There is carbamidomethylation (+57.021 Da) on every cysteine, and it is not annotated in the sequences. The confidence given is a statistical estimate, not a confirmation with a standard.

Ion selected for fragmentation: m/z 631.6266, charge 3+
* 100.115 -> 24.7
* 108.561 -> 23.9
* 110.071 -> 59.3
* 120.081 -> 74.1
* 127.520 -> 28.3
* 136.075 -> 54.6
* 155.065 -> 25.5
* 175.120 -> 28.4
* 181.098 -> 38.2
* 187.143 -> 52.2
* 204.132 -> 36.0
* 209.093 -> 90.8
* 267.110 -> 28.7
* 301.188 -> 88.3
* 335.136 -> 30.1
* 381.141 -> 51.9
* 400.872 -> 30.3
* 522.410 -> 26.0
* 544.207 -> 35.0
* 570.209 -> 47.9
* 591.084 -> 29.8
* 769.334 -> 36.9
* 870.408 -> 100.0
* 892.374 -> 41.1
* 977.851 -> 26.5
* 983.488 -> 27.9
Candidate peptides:
1. QPGDYFTTITSDEHPGK [fairly high, 90%]
Molecular formula: C83H121N21O30 | Matched intensity: 64% | Source protein: Alkyl hydroperoxide reductase C (ahpC, P9WQB7) | Organism: Mycobacterium tuberculosis | Measured neutral mass: 1891.858 Da | Order not shown by the fragments: Q1-T8, S11-H14, G16-K17
Fragment ions:
* 100.115 -> 24.7 [?]
* 108.561 -> 23.9 [?]
* 110.071 -> 59.3 [immonium H]
* 120.081 -> 74.1 [immonium F]
* 127.520 -> 28.3 [?]
* 136.075 -> 54.6 [immonium Y]
* 155.065 -> 25.5 [?]
* 175.120 -> 28.4 [?]
* 181.098 -> 38.2 [?]
* 187.143 -> 52.2 [?]
* 204.132 -> 36.0 [y2]
* 209.093 -> 90.8 [b2-NH3]
* 267.110 -> 28.7 [int EH]
* 301.188 -> 88.3 [y3]
* 335.136 -> 30.1 [?]
* 381.141 -> 51.9 [b4-NH3]
* 400.872 -> 30.3 [?]
* 522.410 -> 26.0 [?]
* 544.207 -> 35.0 [b5-NH3]
* 570.209 -> 47.9 [?]
* 591.084 -> 29.8 [?]
* 769.334 -> 36.9 [y7]
* 870.408 -> 100.0 [y8]
* 892.374 -> 41.1 [b8-H2O]
* 977.851 -> 26.5 [?]
* 983.488 -> 27.9 [y9]

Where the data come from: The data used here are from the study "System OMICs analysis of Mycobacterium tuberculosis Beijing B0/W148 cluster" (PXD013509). Organism(s): Mycobacterium tuberculosis. Sample details: material: cells; medium: Middlebrook 7H9 with OADC; extract: whole-cell lysate, in-gel trypsin digest. The digestion used trypsin. Instrument of acquisition: Q Exactive.